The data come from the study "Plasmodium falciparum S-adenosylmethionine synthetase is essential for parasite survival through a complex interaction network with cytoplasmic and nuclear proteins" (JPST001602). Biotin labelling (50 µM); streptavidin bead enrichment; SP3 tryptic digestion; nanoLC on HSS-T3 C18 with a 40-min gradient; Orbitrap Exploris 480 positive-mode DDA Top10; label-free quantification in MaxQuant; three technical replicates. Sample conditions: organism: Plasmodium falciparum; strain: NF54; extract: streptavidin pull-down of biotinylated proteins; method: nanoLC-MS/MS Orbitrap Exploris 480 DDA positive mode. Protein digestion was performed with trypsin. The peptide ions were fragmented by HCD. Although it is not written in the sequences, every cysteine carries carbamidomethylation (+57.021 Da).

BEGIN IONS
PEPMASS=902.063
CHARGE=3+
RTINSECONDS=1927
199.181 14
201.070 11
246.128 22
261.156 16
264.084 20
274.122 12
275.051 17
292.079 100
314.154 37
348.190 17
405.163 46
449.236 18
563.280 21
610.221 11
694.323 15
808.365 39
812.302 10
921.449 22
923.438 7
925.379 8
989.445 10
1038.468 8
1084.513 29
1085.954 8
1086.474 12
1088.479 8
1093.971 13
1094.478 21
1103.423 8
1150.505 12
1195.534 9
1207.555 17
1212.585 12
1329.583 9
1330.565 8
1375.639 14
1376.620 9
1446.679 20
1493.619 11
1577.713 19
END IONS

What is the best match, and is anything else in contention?
1) MCLINNDEHMAYQYLNMNTSNK | 99%

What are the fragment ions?
246.13 internal-CL-CO, 261.16 y2, 264.08 a2, 274.12 internal-CL, 292.08 b2, 348.19 y3, 405.16 b3, 449.24 y4, 563.28 y5, 694.32 y6, 808.37 y7, 921.45 y8, 1084.51 y9, 1093.97 y18++, 1094.48 y18++ isotope, 1150.51 y19++, 1195.53 y10-NH3, 1212.59 y10, 1375.64 y11, 1446.68 y12, 1577.71 y13

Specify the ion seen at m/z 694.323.
The signal at m/z 694.323 corresponds to y6, namely the last 6 residues (MNTSNK), charge 1+.

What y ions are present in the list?
y2, y3, y4, y5, y6, y7, y8, y9, y10, y11, y12, y13, y18 and y19.